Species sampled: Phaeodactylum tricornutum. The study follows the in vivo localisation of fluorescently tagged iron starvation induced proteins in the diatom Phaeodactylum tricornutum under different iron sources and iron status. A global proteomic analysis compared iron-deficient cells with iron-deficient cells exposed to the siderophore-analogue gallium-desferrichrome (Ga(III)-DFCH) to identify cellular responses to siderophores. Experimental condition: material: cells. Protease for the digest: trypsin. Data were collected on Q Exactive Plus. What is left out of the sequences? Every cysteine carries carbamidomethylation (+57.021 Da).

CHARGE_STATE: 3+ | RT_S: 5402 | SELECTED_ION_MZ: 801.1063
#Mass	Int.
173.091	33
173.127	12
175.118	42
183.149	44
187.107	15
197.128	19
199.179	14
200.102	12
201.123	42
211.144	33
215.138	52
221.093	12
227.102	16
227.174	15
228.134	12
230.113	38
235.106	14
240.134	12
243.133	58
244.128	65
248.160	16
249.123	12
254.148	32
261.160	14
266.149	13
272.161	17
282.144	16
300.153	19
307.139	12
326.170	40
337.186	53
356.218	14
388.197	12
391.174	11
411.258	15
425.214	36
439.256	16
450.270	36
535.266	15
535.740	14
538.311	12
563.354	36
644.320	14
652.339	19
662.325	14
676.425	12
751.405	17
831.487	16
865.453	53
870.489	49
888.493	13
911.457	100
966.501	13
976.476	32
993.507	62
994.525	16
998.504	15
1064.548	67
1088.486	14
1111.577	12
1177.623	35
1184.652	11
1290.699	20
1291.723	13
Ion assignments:
- 175.118: y1 +R
- 425.214: y3 +SY
- 652.339: y5 +NL
- 751.405: y6 +V
- 865.453: y7 +N
- 993.507: y8 +Q
- 1064.548: y9 +A
- 1177.623: y10 +L
- 1290.699: y11 +L
- 870.489: y16^2+
- 173.091: b2 +AT
- 662.325: b6
- 998.504: b10
- 1111.577: b11 +I
- 976.476: y8-NH3
- 644.320: b6-H2O
- 240.134: internal-PAA
- 266.149: internal-PPA
- 337.186: internal-PPAA
- 391.174: internal-FGW
- 450.270: internal-PPAAI
- 563.354: internal-PPAAIL
Ranking:
#1 ATFGWVPPAAILLAQNVNLSYR (prob. 0.99)
PTMs: none; Precursor mass error: +0.7 ppm; Backbone bonds with an ion: 12 of 21; From protein: FAD-binding domain-containing protein (PHATRDRAFT_44417, B7FU13); Protein positions: 531-552; Protein's organism: Phaeodactylum tricornutum; Precursor neutral mass: 2400.297 Da; Order not shown by the fragments: A1-T2, F3-V6, P7-A10, N18-L19, S20-Y21